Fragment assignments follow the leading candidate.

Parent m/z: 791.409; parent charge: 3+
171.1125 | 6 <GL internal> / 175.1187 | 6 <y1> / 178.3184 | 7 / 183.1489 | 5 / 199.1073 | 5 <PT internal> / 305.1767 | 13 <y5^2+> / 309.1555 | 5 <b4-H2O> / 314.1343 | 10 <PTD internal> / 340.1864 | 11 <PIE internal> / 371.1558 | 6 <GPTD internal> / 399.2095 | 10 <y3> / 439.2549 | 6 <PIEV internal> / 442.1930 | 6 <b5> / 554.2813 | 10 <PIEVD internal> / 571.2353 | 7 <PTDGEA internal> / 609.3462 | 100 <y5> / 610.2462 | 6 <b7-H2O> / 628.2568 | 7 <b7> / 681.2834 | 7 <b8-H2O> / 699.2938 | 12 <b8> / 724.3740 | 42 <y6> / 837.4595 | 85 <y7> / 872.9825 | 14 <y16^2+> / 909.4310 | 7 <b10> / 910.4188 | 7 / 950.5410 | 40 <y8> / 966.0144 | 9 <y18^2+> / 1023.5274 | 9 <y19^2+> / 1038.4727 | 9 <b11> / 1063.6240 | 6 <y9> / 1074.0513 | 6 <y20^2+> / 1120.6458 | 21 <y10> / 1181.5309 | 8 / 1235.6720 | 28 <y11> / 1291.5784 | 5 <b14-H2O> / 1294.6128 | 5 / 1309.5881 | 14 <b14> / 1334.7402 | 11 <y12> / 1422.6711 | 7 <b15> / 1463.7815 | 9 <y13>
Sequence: AGPTDGEAPIEVDGLILDPISHR [high, 99%]
Modifications: none
Chemical formula: C103H166N28O36
Calculated monoisotopic mass: 2371.2020 Da
Matched intensity: 95%
Precursor neutral mass: 2371.205 Da

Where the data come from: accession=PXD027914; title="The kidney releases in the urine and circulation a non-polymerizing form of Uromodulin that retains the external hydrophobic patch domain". Sample conditions: organism: Homo sapiens; method: Orbitrap Fusion Lumos, trypsin digest, EThcD. Digestion: trypsin. The data were collected using HCD fragmentation.